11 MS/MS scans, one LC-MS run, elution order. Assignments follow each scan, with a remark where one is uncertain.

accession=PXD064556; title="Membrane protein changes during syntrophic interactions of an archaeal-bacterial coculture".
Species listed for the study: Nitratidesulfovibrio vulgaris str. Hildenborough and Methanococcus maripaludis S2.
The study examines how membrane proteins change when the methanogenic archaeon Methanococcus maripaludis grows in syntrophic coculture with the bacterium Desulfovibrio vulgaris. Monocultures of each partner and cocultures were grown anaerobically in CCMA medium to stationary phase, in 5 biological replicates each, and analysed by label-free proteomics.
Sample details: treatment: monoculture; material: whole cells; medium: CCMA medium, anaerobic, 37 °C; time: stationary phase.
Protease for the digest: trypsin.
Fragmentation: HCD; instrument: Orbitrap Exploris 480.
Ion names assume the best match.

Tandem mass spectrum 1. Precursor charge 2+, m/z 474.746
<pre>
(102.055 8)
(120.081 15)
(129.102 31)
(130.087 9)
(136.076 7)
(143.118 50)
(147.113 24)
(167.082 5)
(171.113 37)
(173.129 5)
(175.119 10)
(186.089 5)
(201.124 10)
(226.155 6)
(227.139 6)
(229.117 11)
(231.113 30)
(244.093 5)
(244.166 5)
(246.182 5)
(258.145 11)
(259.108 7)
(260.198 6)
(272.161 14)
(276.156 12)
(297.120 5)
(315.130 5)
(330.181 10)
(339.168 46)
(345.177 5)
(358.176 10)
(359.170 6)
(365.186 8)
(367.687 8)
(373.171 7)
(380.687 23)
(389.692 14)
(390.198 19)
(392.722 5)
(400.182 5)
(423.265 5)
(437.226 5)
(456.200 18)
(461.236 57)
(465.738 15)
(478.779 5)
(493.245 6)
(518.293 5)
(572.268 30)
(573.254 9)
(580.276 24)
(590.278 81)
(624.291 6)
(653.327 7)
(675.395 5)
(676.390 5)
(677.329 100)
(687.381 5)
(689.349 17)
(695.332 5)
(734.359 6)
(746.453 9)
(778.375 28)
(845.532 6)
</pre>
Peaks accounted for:
m/z 147.11: y1
m/z 365.19: y3
m/z 493.25: y4
m/z 580.28: y5
m/z 677.33: y6
m/z 339.17: y6 2+
m/z 778.38: y7
m/z 389.69: y7 2+
m/z 171.11: b2
m/z 272.16: b3
m/z 129.10: y1-H2O
m/z 130.09: y1-NH3
m/z 380.69: y7-H2O 2+
m/z 437.23: y8-H2O 2+
m/z 653.33: b7-H2O
m/z 143.12: a2
m/z 244.17: a3
m/z 465.74: precursor-H2O 2+
m/z 400.18: int. PSQS
Interpretation: GLTPSQSMK
Probability correct: 99%
Theoretical neutral mass: 947.4746 Da
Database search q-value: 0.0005
Residues whose order the peaks leave open: G1-L2, S7-M8

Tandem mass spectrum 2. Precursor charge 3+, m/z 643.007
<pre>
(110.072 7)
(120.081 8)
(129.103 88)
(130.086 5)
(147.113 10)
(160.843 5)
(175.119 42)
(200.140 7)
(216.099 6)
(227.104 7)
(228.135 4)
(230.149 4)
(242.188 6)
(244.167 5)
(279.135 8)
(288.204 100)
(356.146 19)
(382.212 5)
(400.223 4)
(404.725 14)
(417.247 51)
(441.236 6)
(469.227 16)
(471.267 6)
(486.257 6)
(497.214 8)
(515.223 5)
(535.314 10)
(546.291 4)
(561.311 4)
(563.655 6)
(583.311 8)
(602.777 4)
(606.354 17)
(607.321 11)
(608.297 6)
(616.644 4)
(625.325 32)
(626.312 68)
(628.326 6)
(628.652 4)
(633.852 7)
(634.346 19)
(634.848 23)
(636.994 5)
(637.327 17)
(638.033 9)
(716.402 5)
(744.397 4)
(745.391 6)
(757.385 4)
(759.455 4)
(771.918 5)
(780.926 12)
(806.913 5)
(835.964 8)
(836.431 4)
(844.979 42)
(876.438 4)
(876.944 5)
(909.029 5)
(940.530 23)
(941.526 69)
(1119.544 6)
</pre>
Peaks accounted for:
m/z 175.12: y1
m/z 404.73: y6 2+
m/z 757.39: y12 2+
m/z 806.91: y13 2+
m/z 876.44: b8
m/z 1119.54: b10
m/z 876.94: b15 2+
m/z 636.99: precursor-H2O 3+
m/z 637.33: precursor-NH3 3+
m/z 120.08: imm F
Interpretation: GTRVEGEFKDVTYNRR
Probability correct: 90%
Theoretical neutral mass: 1925.9708 Da
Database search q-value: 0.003
Residues whose order the peaks leave open: G1-R3, E5-F8, K9-D10, V11-R15

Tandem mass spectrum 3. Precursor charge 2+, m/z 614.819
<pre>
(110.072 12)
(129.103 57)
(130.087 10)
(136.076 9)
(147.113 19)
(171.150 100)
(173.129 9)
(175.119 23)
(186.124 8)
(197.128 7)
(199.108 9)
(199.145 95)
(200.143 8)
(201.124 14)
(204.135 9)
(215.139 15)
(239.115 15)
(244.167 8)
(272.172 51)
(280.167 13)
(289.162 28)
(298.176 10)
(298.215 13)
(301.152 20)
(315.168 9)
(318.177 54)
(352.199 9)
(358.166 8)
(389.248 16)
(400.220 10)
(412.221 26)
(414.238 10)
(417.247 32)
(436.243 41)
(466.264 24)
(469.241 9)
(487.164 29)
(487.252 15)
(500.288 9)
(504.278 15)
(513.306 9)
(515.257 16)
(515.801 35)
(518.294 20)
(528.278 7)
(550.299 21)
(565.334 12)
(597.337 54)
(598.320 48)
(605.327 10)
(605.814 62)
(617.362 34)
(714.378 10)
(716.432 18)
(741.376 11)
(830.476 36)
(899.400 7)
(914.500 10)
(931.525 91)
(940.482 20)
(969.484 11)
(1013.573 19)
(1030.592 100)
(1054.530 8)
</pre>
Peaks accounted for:
m/z 175.12: y1
m/z 289.16: y2
m/z 515.26: y4
m/z 436.24: y7 2+
m/z 550.30: y9 2+
m/z 358.17: b3
m/z 714.38: b6
m/z 940.48: b8
m/z 1054.53: b9
m/z 741.38: y6-NH3
m/z 969.48: y8-NH3
m/z 215.14: a2
m/z 605.81: precursor-H2O 2+
Interpretation: ELDLSRPENR
Probability correct: 95%
Theoretical neutral mass: 1227.6208 Da
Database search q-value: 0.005
Residues whose order the peaks leave open: L2-D3, L4-R6, P7-E8

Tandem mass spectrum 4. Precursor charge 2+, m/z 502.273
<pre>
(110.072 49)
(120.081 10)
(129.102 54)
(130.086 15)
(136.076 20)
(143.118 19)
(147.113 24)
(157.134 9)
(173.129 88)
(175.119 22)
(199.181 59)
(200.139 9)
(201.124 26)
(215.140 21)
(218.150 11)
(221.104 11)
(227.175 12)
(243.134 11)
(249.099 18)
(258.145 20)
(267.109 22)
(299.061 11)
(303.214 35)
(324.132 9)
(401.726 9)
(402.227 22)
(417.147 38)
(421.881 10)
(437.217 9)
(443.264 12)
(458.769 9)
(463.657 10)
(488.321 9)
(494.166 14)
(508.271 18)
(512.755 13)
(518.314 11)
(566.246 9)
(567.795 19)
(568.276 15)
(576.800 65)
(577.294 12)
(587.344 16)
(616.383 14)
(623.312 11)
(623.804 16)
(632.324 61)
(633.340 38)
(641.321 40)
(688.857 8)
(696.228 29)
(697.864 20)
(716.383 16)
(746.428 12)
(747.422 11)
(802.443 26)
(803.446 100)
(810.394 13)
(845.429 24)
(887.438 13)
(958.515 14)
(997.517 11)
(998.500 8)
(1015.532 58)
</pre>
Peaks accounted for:
m/z 175.12: y1
m/z 488.32: y4
m/z 616.38: y5
m/z 747.42: y6
Interpretation: AANMQVITR
Probability correct: 90%
Theoretical neutral mass: 1002.5280 Da
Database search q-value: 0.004
Residues whose order the peaks leave open: A1-N3, V6-T8

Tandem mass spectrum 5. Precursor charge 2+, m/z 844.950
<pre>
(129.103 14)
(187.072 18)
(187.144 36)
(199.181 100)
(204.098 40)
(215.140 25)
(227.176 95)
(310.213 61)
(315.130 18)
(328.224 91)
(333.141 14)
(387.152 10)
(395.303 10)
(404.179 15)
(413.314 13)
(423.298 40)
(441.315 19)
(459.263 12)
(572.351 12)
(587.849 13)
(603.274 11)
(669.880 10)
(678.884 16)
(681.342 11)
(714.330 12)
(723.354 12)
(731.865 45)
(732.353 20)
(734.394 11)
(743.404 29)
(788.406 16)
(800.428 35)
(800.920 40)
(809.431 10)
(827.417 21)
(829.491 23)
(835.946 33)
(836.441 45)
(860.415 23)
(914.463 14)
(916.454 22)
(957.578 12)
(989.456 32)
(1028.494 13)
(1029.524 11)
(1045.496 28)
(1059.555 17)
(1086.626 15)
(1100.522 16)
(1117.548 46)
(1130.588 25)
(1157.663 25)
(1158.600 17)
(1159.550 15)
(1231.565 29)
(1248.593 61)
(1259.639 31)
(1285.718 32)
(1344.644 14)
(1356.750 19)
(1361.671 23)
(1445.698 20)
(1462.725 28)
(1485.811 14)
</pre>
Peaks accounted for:
m/z 204.10: y2
m/z 333.14: y3
m/z 404.18: y4
m/z 603.27: y6
m/z 860.42: y8
m/z 989.46: y9
m/z 1117.55: y10
m/z 1248.59: y11
m/z 1361.67: y12
m/z 681.34: y12 2+
m/z 1462.73: y13
m/z 731.87: y13 2+
m/z 788.41: y14 2+
m/z 227.18: b2
m/z 328.22: b3
m/z 572.35: b5
m/z 829.49: b7
m/z 957.58: b8
m/z 1086.63: b9
m/z 1157.66: b10
m/z 1285.72: b11
m/z 1356.75: b12
m/z 678.88: b12 2+
m/z 1485.81: b13
m/z 743.40: b13 2+
m/z 800.43: b14 2+
m/z 187.07: y2-NH3
m/z 315.13: y3-H2O
m/z 387.15: y4-NH3
m/z 1100.52: y10-NH3
m/z 1231.57: y11-NH3
m/z 1344.64: y12-NH3
m/z 1445.70: y13-NH3
m/z 723.35: y13-NH3 2+
m/z 310.21: b3-H2O
m/z 423.30: b4-H2O
m/z 669.88: b12-H2O 2+
m/z 734.39: b13-H2O 2+
m/z 199.18: a2
m/z 835.95: precursor-H2O 2+
m/z 836.44: precursor-NH3 2+
m/z 187.14: int. LT-CO
m/z 215.14: int. LT
m/z 459.26: int. LTIM
Interpretation: ILTIMKEKEAQAENA
Probability correct: 99%
Theoretical neutral mass: 1687.8815 Da
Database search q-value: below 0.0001
Residues whose order the peaks leave open: none

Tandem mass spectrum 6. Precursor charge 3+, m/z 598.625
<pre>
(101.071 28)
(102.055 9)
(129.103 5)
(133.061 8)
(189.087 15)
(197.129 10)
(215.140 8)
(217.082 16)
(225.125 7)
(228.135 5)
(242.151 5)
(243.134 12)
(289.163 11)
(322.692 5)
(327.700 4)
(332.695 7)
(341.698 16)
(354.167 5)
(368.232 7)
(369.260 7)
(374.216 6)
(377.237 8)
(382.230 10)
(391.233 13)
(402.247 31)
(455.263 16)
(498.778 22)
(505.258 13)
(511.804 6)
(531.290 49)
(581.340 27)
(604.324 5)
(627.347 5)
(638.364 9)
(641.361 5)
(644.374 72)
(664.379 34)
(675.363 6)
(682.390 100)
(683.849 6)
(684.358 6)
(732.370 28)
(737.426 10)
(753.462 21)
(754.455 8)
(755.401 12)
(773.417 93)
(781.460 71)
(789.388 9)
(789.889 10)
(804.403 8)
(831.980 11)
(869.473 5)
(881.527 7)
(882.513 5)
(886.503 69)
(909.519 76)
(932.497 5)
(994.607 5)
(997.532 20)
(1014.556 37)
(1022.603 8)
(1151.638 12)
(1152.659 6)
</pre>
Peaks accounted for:
m/z 374.22: y4
m/z 505.26: y5
m/z 604.32: y6
m/z 675.36: y7
m/z 804.40: y8
m/z 932.50: y9
m/z 683.85: y13 2+
m/z 732.37: y14 2+
m/z 789.39: y15 2+
m/z 217.08: b2
m/z 189.09: a2
m/z 102.06: imm E
m/z 789.89: y15 2+ M+1
Interpretation: SENPAESFKEAVMAAGR
Probability correct: 90%
Theoretical neutral mass: 1792.8414 Da
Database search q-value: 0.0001
Residues whose order the peaks leave open: S1-E2, A5-F8, A14-R17
Another precursor seems to contribute: VRIPDTVQIEIELRN (3+, m/z 599.01): y1 133.06, y2 289.16, b3 369.26, y3 402.25, y4 531.29, b5 581.34, y5 644.37, b6 682.39, y6 773.42, b7 781.46, y7 886.50, b8 909.52, y8 1014.56, b9 1022.60, b10 1151.64

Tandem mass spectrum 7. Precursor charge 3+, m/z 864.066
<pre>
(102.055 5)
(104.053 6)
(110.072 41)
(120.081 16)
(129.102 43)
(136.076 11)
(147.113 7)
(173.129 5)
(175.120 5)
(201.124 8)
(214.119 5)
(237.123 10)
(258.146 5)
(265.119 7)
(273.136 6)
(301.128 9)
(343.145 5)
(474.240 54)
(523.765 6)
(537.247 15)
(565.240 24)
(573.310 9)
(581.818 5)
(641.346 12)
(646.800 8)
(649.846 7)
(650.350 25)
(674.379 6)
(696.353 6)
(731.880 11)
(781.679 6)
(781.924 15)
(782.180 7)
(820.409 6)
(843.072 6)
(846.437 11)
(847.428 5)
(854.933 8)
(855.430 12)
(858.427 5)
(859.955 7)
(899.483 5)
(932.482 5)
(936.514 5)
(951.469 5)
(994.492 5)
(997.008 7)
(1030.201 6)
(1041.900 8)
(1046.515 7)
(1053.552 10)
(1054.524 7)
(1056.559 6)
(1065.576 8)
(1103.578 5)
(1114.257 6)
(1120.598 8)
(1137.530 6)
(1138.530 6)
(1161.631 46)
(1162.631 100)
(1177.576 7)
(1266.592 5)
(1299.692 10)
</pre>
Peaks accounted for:
m/z 147.11: y1
m/z 951.47: y8
m/z 1137.53: y10
m/z 899.48: b8
m/z 1046.52: b9
m/z 523.77: b9 2+
m/z 1177.58: b10
m/z 129.10: y1-H2O
m/z 102.06: imm E
m/z 104.05: imm M
m/z 120.08: imm F
m/z 1138.53: y10 M+1
Interpretation: ATLKENLEM[Oxidation]MFEGETM[Oxidation]ANNEKK
Probability correct: 85%
Theoretical neutral mass: 2589.1761 Da
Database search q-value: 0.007
Residues whose order the peaks leave open: A1-E8, F11-E12, G13-E14, T15-K21

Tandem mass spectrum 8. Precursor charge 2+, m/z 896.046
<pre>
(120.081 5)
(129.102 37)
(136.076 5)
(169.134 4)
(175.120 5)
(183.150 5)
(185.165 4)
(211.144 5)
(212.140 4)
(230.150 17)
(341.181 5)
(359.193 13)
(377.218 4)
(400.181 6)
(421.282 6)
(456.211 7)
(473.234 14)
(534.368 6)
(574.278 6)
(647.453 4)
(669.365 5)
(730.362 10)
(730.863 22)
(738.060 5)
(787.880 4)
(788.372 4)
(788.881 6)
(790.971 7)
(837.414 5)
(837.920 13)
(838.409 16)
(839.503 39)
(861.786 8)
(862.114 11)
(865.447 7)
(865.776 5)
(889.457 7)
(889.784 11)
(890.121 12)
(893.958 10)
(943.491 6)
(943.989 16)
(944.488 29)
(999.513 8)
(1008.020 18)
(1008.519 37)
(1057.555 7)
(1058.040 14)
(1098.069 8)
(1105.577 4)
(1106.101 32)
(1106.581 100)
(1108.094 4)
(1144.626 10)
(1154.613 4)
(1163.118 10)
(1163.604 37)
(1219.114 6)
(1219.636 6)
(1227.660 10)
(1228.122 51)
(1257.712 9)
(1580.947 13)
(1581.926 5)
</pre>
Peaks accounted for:
m/z 175.12: y1
m/z 1144.63: y10
m/z 1257.71: y11
m/z 1580.95: y14
m/z 790.97: y14 2+
m/z 839.50: y15 2+
m/z 211.14: b2
m/z 421.28: b4
m/z 534.37: b5
m/z 647.45: b6
m/z 183.15: a2
Interpretation: IPPLILGTILDKVNER
Probability correct: 90%
Theoretical neutral mass: 1790.0666 Da
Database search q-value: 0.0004
Residues whose order the peaks leave open: P3-L4, G7-E15

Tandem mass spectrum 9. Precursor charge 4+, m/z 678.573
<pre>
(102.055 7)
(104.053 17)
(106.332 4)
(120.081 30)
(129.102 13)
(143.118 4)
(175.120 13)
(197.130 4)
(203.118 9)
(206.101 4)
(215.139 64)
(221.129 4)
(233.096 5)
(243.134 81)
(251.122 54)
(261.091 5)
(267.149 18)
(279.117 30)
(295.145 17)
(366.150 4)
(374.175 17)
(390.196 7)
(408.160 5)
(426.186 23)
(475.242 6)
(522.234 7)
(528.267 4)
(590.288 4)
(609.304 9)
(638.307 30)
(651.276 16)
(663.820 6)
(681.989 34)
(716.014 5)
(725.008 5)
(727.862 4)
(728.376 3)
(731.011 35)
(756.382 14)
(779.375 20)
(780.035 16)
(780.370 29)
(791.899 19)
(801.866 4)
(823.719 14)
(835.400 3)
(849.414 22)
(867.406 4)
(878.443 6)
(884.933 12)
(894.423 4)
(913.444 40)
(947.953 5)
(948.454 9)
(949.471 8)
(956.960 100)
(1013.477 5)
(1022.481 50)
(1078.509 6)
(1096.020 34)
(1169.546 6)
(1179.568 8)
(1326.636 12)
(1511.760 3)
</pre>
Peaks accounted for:
m/z 175.12: y1
m/z 522.23: y4
m/z 651.28: y5
m/z 779.38: y6
m/z 878.44: y7
m/z 949.47: y8
m/z 475.24: y8 2+
m/z 1078.51: y9
m/z 1179.57: y10
m/z 590.29: y10 2+
m/z 1326.64: y11
m/z 663.82: y11 2+
m/z 727.86: y12 2+
m/z 1511.76: y13
m/z 756.38: y13 2+
m/z 791.90: y14 2+
m/z 528.27: y14 3+
m/z 849.41: y15 2+
m/z 884.93: y16 2+
m/z 913.44: y17 2+
m/z 609.30: y17 3+
m/z 956.96: y18 2+
m/z 638.31: y18 3+
m/z 1022.48: y19 2+
m/z 681.99: y19 3+
m/z 1096.02: y20 2+
m/z 731.01: y20 3+
m/z 1169.55: y21 2+
m/z 780.04: y21 3+
m/z 823.72: y22 3+
m/z 243.13: b2
m/z 374.18: b3
m/z 947.95: y18-H2O 2+
m/z 948.45: y18-NH3 2+
m/z 1013.48: y19-H2O 2+
m/z 215.14: a2
m/z 233.10: int. MT
m/z 251.12: int. MF-CO
m/z 261.09: int. EM
m/z 267.15: int. FF-CO
m/z 279.12: int. MF
m/z 295.15: int. FF
m/z 366.15: int. FMS
m/z 408.16: int. EMF
m/z 426.19: int. MFF
m/z 102.06: imm E
m/z 104.05: imm M
m/z 120.08: imm F
m/z 780.37: y21 3+ M+1
Interpretation: LEMFFMSGADAGKFTEAVKEMTDR
Probability correct: 99%
Theoretical neutral mass: 2710.2441 Da
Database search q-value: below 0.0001
Residues whose order the peaks leave open: L1-E2, M21-D23

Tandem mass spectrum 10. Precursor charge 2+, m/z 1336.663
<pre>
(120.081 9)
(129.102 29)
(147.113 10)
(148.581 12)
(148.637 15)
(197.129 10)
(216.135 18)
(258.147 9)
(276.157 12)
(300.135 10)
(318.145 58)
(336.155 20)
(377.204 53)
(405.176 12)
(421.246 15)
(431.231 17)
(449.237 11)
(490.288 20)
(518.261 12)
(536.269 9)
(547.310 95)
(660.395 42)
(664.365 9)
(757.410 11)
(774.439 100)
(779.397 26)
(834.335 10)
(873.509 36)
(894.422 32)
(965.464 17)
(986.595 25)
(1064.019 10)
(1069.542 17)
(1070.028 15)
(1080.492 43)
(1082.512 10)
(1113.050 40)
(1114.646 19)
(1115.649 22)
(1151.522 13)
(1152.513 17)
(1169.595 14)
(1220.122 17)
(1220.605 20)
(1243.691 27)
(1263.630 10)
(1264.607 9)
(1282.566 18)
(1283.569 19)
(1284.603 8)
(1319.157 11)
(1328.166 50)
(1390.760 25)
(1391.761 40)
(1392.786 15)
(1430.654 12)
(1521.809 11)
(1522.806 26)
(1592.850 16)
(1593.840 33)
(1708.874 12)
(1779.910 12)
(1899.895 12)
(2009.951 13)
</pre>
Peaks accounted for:
m/z 147.11: y1
m/z 276.16: y2
m/z 377.20: y3
m/z 490.29: y4
m/z 547.31: y5
m/z 660.40: y6
m/z 774.44: y7
m/z 873.51: y8
m/z 986.60: y9
m/z 1114.65: y10
m/z 1243.69: y11
m/z 1390.76: y12
m/z 1521.81: y13
m/z 1592.85: y14
m/z 336.16: b3
m/z 449.24: b4
m/z 536.27: b5
m/z 664.37: b6
m/z 779.40: b7
m/z 894.42: b8
m/z 965.46: b9
m/z 1080.49: b10
m/z 1151.52: b11
m/z 1282.57: b12
m/z 1263.63: b23 2+
m/z 129.10: y1-H2O
m/z 258.15: y2-H2O
m/z 757.41: y7-NH3
m/z 318.15: b3-H2O
m/z 431.23: b4-H2O
m/z 518.26: b5-H2O
m/z 421.25: a4
m/z 1328.17: precursor-NH3 2+
m/z 216.14: int. SK
m/z 405.18: int. FEQ
m/z 120.08: imm F
m/z 1115.65: y10 M+1
m/z 1283.57: b12 M+1
m/z 1391.76: y12 M+1
Interpretation: FSTISKDDADAMFEQLVNLGLTEK
Probability correct: 99%
Theoretical neutral mass: 2671.3051 Da
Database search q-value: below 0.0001
Residues whose order the peaks leave open: F1-T3

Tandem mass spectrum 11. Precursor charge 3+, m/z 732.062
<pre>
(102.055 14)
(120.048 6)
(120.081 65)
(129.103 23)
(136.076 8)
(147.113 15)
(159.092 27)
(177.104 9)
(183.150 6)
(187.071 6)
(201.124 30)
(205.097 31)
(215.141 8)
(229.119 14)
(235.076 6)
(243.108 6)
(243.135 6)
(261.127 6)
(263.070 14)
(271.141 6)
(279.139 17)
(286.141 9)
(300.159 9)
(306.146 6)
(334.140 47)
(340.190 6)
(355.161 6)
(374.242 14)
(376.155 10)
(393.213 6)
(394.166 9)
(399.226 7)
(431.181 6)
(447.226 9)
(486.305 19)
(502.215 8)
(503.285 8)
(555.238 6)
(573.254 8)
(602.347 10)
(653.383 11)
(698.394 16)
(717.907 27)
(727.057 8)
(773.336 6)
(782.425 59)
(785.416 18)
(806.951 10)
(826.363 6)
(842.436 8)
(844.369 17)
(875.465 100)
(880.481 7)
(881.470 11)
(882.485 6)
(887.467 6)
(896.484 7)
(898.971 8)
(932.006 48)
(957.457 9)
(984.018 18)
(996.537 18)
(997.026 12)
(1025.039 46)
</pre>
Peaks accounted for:
m/z 147.11: y1
m/z 486.31: y4
m/z 785.42: y7
m/z 393.21: y7 2+
m/z 229.12: b2
m/z 286.14: b3
m/z 399.23: b4
m/z 129.10: y1-H2O
m/z 881.47: y8-NH3
m/z 201.12: a2
Interpretation: DIGLIIHMSAGTSISPDPNKK
Probability correct: 45%
Competing matches: DIGLIIHMSAGTSLSPDPNKK (confidence 45%)
I/L variants: identical fragment masses.